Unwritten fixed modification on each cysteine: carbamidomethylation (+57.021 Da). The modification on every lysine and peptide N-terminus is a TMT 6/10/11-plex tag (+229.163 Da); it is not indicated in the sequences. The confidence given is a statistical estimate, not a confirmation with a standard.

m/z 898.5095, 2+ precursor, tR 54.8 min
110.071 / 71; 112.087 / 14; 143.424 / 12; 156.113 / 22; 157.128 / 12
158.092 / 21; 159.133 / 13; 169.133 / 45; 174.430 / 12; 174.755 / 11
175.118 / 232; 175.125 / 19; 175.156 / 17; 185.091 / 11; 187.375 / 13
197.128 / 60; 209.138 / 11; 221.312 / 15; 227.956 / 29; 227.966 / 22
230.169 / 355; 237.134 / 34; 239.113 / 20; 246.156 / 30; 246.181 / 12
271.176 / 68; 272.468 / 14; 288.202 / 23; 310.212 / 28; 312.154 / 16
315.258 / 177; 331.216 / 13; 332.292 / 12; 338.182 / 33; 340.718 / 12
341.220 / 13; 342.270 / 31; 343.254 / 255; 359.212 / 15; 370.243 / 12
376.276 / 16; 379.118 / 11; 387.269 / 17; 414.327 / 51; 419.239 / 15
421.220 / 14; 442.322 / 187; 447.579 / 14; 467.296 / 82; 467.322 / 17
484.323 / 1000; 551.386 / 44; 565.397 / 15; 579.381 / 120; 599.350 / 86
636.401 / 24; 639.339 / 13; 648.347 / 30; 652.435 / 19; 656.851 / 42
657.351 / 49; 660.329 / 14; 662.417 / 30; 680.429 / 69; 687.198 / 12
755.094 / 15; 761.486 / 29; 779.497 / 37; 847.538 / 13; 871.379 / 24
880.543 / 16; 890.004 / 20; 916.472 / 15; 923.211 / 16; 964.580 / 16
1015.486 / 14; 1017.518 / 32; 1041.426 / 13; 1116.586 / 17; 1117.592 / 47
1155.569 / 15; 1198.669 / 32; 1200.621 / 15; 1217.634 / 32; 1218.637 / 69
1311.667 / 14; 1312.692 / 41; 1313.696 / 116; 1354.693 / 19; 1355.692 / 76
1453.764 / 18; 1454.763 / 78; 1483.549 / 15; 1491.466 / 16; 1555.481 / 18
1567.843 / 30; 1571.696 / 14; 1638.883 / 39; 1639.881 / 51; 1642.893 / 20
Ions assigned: 175.118 -> y1 +R, 288.202 -> y2 +I, 387.269 -> y3 +V, 484.323 -> y4 +P, 599.350 -> y5 +D, 916.472 -> y8 +TTD, 1017.518 -> y9 +T, 1116.586 -> y10 +V, 1217.634 -> y11 +T, 1354.693 -> y12 +H, 1453.764 -> y13 +V, 343.254 -> b1 +I, 442.322 -> b2 +V, 579.381 -> b3 +H, 680.429 -> b4 +T, 779.497 -> b5 +V, 880.543 -> b6 +T, 1312.692 -> b10, 656.851 -> b10++, 158.092 -> y1-NH3, 271.176 -> y2-NH3, 370.243 -> y3-NH3, 467.296 -> y4-NH3, 662.417 -> b4-H2O, 761.486 -> b5-H2O, 315.258 -> a1, 414.327 -> a2, 551.386 -> a3, 652.435 -> a4, 169.133 -> internal PV-CO, 197.128 -> internal PV, 209.138 -> internal VH-CO, 237.134 -> internal VH, 239.113 -> internal HT, 310.212 -> internal PVI, 312.154 -> internal DPV, 338.182 -> internal VHT, 110.071 -> imm(H), 112.087 -> imm(R-NH3), 230.169 -> whole tag, 657.351 -> b10++ iso1
Putative peptide: IVHTVTTTDDPVIR
ID confidence: 0.99
Modified residues: only the fixed ones
Error: +0.1 ppm
Source protein: Eukaryotic translation initiation factor 3 subunit D-1 (eIF3d1, Q9VCK0)
Location: 229-242
Species: Drosophila melanogaster
Order not fixed by the main ion series: T7-D9

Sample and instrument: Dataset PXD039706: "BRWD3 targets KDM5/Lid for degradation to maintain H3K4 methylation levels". Derived from Drosophila melanogaster. Sample details: material: embryos; time: 18-24 h after egg laying; extract: anti-HA immunoprecipitation; mixed conditions: BRWD3-HA IP and Oregon-R control IP, 3 replicates each. Cleavage enzyme: trypsin. Acquired on Orbitrap Fusion with HCD.